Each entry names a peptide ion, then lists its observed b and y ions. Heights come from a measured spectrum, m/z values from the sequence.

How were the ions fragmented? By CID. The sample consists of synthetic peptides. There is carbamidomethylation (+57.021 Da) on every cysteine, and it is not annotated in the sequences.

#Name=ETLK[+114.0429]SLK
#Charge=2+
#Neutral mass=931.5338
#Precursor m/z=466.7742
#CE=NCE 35
> 147.113 220 (y(1))
> 231.098 90 (b(2))
> 260.197 180 (y(2))
> 293.663 20 (b(4) 2+)
> 295.187 40 (y(4) 2+)
> 337.179 40 (b(5) 2+)
> 344.182 50 (b(3))
> 347.229 1000 (y(3))
> 351.729 200 (y(5) 2+)
> 393.721 50 (b(6) 2+)
> 402.253 130 (y(6) 2+)
> 586.320 150 (b(4))
> 589.367 480 (y(4))
> 673.352 90 (b(5))
> 702.451 310 (y(5))
> 786.436 150 (b(6))
> 803.499 90 (y(6))

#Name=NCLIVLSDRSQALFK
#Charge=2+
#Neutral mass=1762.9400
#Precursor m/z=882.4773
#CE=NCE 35
> 275.081 214 (b(2))
> 294.181 214 (y(2))
> 388.165 607 (b(3))
> 407.265 107 (y(3))
> 478.302 143 (y(4))
> 501.249 286 (b(4))
> 600.317 214 (b(5))
> 632.356 71 (y(11) 2+)
> 643.830 107 (b(11) 2+)
> 679.348 393 (b(12) 2+)
> 688.898 107 (y(12) 2+)
> 693.393 107 (y(6))
> 713.401 143 (b(6))
> 735.890 71 (b(13) 2+)
> 745.440 214 (y(13) 2+)
> 800.433 107 (b(7))
> 809.424 143 (b(14) 2+)
> 825.456 143 (y(14) 2+)
> 849.494 1000 (y(7))
> 915.460 71 (b(8))
> 964.521 179 (y(8))
> 1051.553 679 (y(9))
> 1071.562 107 (b(9))
> 1158.594 107 (b(10))
> 1164.637 679 (y(10))
> 1263.706 786 (y(11))
> 1286.652 250 (b(11))
> 1357.689 322 (b(12))
> 1376.790 286 (y(12))
> 1470.773 750 (b(13))
> 1489.874 107 (y(13))
> 1617.842 357 (b(14))

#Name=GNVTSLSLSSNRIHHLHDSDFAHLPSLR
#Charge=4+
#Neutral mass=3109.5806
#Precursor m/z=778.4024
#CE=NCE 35
> 271.140 10 (b(3))
> 361.719 50 (y(6) 2+)
> 372.188 20 (b(4))
> 397.238 10 (y(7) 2+)
> 470.772 90 (y(8) 2+)
> 472.288 290 (y(4))
> 548.946 20 (y(14) 3+)
> 571.801 40 (y(10) 2+)
> 572.304 50 (b(6))
> 585.372 120 (y(5))
> 594.633 20 (y(15) 3+)
> 608.818 20 (b(12) 2+)
> 618.662 20 (b(17) 3+)
> 629.315 30 (y(11) 2+)
> 632.327 20 (y(16) 3+)
> 659.336 10 (b(7))
> 665.360 30 (b(13) 2+)
> 684.361 30 (y(17) 3+)
> 686.016 40 (b(19) 3+)
> 697.844 60 (y(12) 2+)
> 722.431 90 (y(6))
> 724.358 30 (b(20) 3+)
> 733.889 70 (b(14) 2+)
> 751.386 110 (y(19) 3+)
> 754.386 60 (y(13) 2+)
> 793.468 30 (y(7))
> 797.060 20 (b(22) 3+)
> 802.419 40 (b(15) 2+)
> 818.091 160 (y(21) 3+)
> 822.916 70 (y(14) 2+)
> 842.746 300 (b(23) 3+)
> 847.102 390 (y(22) 3+)
> 859.452 40 (b(9))
> 880.441 230 (b(24) 3+)
> 884.797 270 (y(23) 3+)
> 891.445 40 (y(15) 2+)
> 912.792 20 (b(25) 3+)
> 913.807 500 (y(24) 3+)
> 927.490 10 (b(17) 2+)
> 940.536 40 (y(8))
> 941.802 60 (b(26) 3+)
> 946.484 20 (b(10))
> 947.987 1000 (y(16) 2+)
> 980.513 170 (y(26) 3+)
> 985.004 110 (b(18) 2+)
> 1060.527 30 (b(11))
> 1086.033 180 (b(20) 2+)
> 1142.595 30 (y(10))
> 1159.567 20 (b(21) 2+)
> 1195.086 200 (b(22) 2+)
> 1257.622 10 (y(11))
> 1263.615 20 (b(23) 2+)
> 1329.712 10 (b(13))
> 1394.681 10 (y(12))
> 1466.771 10 (b(14))

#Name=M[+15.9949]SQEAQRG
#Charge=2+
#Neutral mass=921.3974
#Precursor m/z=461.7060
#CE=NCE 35
> 232.140 190 (y(2))
> 235.075 310 (b(2))
> 344.672 40 (y(6) 2+)
> 360.199 190 (y(3))
> 363.133 120 (b(3))
> 388.188 10 (y(7) 2+)
> 424.190 390 (b(7) 2+)
> 431.236 410 (y(4))
> 492.176 190 (b(4))
> 560.279 320 (y(5))
> 563.213 90 (b(5))
> 688.337 1000 (y(6))
> 691.272 70 (b(6))